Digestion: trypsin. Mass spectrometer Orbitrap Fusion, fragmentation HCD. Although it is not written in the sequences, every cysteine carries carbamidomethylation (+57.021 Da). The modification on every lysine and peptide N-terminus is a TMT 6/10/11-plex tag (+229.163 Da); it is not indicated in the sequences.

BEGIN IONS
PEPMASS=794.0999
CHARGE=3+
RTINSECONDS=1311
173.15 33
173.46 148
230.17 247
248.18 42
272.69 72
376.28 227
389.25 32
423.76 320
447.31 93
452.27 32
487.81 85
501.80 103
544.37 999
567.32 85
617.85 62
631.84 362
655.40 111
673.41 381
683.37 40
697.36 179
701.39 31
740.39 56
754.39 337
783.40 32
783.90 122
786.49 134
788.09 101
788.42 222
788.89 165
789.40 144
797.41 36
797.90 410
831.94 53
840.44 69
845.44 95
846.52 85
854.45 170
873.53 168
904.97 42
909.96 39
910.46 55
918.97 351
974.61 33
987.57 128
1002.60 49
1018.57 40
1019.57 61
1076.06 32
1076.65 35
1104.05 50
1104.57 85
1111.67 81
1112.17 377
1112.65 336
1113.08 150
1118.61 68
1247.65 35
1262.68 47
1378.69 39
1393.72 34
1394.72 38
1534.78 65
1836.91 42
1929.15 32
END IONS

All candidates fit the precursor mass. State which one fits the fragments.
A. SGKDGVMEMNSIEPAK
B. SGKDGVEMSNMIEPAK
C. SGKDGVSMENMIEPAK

Option A: SGKDGVMEMNSIEPAK. Compare the matched b and y ions: 26 for A, 20 for B and 17 for C.

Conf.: 0.99
Fragment ions:
376.28: y1
447.31: y2
544.37: y3
272.69: y3²⁺
673.41: y4
786.49: y5
873.53: y6
987.57: y7
1118.61: y8
1247.65: y9
1378.69: y10
1534.78: y12
423.76: b4²⁺
452.27: b5²⁺
1002.60: b6
501.80: b6²⁺
567.32: b7²⁺
1262.68: b8
631.84: b8²⁺
1393.72: b9
697.36: b9²⁺
754.39: b10²⁺
797.90: b11²⁺
854.45: b12²⁺
1836.91: b13
918.97: b13²⁺
655.40: y4-H2O
788.89: b11-H2O²⁺
845.44: b12-H2O²⁺
909.96: b13-H2O²⁺
910.46: b13-NH3²⁺
974.61: a6
788.09: parent-H2O³⁺
788.42: parent-NH3³⁺
230.17: intact tag
1394.72: b9 isotope